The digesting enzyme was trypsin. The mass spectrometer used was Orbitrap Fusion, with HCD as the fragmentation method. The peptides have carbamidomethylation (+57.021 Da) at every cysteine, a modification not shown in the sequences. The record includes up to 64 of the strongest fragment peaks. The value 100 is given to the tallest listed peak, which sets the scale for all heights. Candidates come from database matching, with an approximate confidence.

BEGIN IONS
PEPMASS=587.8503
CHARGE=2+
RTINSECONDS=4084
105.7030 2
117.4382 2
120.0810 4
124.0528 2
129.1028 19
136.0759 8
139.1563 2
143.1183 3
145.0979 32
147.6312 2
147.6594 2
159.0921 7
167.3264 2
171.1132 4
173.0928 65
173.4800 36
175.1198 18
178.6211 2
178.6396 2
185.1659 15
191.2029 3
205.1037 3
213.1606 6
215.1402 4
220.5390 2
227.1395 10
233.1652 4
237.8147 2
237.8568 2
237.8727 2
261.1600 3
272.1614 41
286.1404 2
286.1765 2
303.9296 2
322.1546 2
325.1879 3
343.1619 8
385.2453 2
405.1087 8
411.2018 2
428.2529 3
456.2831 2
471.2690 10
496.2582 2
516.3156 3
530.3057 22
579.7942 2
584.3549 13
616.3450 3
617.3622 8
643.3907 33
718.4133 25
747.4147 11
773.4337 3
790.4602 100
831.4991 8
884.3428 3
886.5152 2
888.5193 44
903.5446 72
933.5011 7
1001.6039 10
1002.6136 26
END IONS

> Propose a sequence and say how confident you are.
TAVIFINQIR (firm)

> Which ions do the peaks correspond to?
y1 175.1198; y4 530.3057; y5 643.3907; y6 790.4602; y7 903.5446; y8 1002.6136; b2 173.0928; b3 272.1614; b4 385.2453; y6-17 773.4337; y7-17 886.5152; a2 145.0979; internal AV-28 143.1183; internal AV 171.1132; internal VI-28 185.1659; internal VI 213.1606; internal IF-28 233.1652; internal IF 261.1600; imm. F 120.0810
Apparently also in the isolation window: TAIGLTTIIDR, charge 2, m/z 587.35; its peaks: b3 286.1765; b5 456.2831; y4 516.3156; y5 617.3622; y6 718.4133; y7 831.4991; y8 888.5193; y9 1001.6039